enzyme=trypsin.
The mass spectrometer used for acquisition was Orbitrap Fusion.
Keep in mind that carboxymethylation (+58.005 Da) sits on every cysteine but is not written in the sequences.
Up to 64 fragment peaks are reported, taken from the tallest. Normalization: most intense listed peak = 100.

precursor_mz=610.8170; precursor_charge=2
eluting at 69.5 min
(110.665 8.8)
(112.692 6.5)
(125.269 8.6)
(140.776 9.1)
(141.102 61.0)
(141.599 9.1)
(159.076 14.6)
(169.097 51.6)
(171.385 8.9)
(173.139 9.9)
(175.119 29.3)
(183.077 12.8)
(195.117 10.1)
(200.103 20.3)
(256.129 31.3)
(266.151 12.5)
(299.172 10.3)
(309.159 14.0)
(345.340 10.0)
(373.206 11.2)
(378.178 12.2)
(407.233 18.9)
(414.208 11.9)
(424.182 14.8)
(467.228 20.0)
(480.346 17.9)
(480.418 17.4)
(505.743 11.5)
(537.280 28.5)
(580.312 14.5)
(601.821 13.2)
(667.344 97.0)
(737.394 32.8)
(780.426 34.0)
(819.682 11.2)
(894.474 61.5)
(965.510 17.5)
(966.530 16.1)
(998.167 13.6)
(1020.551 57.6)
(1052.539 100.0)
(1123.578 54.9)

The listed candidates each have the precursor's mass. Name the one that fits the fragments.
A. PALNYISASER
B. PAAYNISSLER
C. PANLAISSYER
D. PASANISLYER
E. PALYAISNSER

Answer: D
A count of matched b and y ions gives 4 for A, 4 for B, 5 for C, 11 for D and 4 for E.

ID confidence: 99%
Fragment assignments:
141.102 a2
159.076 internal AS
169.097 b2
175.119 y1
256.129 b3
299.172 internal ANI
309.159 b4-H2O
424.182 b5-NH3
467.228 y3
580.312 y4
601.821 prec-H2O 2+
667.344 y5
737.394 b8-NH3
780.426 y6
894.474 y7
965.510 y8
1052.539 y9
1123.578 y10